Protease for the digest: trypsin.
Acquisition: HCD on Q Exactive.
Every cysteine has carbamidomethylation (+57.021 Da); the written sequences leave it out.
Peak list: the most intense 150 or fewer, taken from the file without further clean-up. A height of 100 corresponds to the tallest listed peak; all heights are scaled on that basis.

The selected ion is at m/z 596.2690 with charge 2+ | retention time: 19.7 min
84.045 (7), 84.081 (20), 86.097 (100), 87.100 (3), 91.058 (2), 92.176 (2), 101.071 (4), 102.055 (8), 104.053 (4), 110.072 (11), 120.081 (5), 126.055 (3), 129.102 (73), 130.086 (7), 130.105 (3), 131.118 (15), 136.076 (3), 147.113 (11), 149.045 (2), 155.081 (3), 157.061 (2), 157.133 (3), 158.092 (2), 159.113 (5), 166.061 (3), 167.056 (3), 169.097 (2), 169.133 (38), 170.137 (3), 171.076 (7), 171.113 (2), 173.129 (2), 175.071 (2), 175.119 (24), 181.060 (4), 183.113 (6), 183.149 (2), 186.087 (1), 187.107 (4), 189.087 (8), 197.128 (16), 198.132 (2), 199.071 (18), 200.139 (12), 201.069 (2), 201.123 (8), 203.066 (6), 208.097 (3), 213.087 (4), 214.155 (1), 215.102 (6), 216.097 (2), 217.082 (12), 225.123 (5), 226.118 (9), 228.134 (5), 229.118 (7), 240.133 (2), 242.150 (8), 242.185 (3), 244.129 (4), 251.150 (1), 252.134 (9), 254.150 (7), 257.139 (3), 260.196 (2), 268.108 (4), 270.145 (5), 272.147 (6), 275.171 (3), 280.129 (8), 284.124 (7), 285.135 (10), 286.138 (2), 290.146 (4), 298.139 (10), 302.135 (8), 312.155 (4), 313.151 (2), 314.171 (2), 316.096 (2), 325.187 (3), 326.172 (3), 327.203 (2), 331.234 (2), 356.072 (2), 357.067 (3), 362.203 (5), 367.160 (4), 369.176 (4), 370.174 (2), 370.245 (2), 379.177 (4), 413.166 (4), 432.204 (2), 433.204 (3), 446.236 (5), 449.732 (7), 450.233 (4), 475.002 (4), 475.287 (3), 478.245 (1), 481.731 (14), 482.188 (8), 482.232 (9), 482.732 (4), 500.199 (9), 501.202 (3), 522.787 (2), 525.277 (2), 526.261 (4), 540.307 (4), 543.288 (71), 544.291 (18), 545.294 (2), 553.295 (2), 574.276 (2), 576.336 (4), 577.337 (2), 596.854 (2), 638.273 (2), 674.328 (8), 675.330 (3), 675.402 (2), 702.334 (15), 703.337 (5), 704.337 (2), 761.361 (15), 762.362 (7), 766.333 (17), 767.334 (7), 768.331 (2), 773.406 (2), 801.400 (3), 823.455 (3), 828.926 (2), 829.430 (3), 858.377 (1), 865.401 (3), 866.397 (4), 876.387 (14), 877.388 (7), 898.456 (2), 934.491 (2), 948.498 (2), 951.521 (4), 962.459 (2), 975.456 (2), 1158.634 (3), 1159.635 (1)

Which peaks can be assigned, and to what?
  175.119 y1 +R
  290.146 y2 +D
  446.236 y4 +GV
  543.288 y5 +P
  272.147 y5^2+
  674.328 y6 +M
  761.361 y7 +S
  876.387 y8 +D
  975.456 y9 +V
  217.082 b2 +ES
  158.092 y1-NH3
  525.277 y5-H2O
  526.261 y5-NH3
  858.377 y8-H2O
  199.071 b2-H2O
  298.139 b3-H2O
  413.166 b4-H2O
  500.199 b5-H2O
  102.055 a1
  189.087 a2
  254.150 internal PGV
  284.124 internal SVD-H2O
  302.135 internal SVD
  369.176 internal PGVD
  84.045 immonium E-H2O
  104.053 immonium M
  501.202 b5-H2O iso1
  544.291 y5 iso1
  545.294 y5 iso2
  675.330 y6 iso1
  762.362 y7 iso1
  877.388 y8 iso1

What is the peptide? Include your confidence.
ESVDSMPGVDR
Reliability: 0.99
Probably mixed in: IDPVGACVGM[Oxidation]R, 2+, precursor 595.79. Ions: b2 229.118, b3 326.172, y3 379.177, y4 478.245, b6 553.295, y5 638.273, y7 766.333, y8 865.401, y9 962.459